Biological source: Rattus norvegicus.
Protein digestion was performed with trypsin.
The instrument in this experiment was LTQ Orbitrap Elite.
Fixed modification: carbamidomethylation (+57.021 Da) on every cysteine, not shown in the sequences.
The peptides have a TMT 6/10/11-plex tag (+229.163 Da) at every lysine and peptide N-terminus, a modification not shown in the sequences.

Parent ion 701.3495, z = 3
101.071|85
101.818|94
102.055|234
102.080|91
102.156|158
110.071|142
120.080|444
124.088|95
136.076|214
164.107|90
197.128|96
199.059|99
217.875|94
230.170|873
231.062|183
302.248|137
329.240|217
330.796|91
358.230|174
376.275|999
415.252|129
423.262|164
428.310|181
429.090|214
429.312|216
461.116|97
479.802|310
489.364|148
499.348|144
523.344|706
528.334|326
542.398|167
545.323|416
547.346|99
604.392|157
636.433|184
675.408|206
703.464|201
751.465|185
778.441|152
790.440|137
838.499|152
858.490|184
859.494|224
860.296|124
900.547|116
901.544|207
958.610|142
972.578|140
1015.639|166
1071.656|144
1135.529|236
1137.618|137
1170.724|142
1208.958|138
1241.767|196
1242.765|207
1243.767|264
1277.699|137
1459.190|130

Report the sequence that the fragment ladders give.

With a charge of 3+, the precursor at m/z 701.3495 amounts to 2101.027 Da as a neutral molecule.

y series from the C-terminal end, starting value H2O + H+ (19.018):
y1 376.275: +357.257 = K(+229.16)
y2 523.344: +147.069 = F
y3 636.433: +113.089 = L/I
y4 751.465: +115.032 = D
y5 838.499: +87.034 = S
What remains between the final y ion and the whole peptide (MH+)? 1263.53 = an unassigned stretch

b ladder as read from the N-terminus, with a proton (1.007) as the base:
b1 358.230: +357.223 = Q with the terminal +229.16
b2 415.252: +57.022 = G
b3 528.334: +113.082 = L/I
b4 675.408: +147.074 = F
b5 790.440: +115.032 = D
b? 1135.529: +345.089 = an unassigned stretch

From b 1135.529, y 838.499 and the neutral mass: 129.01 = E

What the steps support is QGLFD{345.089}ESDLFK; they leave the rest open. I and L are not distinguished.

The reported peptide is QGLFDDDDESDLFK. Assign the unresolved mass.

DDD accounts for the 345.089 gap (calc. 345.081).
Whole peptide: calculated 2101.026 Da, measured 2101.027.

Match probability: 99%
Fragment assignments:
* 101.071 = immonium Q
* 102.055 = immonium E
* 120.080 = immonium F
* 230.170 = cleaved tag
* 358.230 = b1
* 376.275 = y1
* 415.252 = b2
* 461.116 = internal DDDD
* 523.344 = y2
* 528.334 = b3
* 636.433 = y3
* 675.408 = b4
* 751.465 = y4
* 790.440 = b5
* 838.499 = y5
* 1135.529 = b8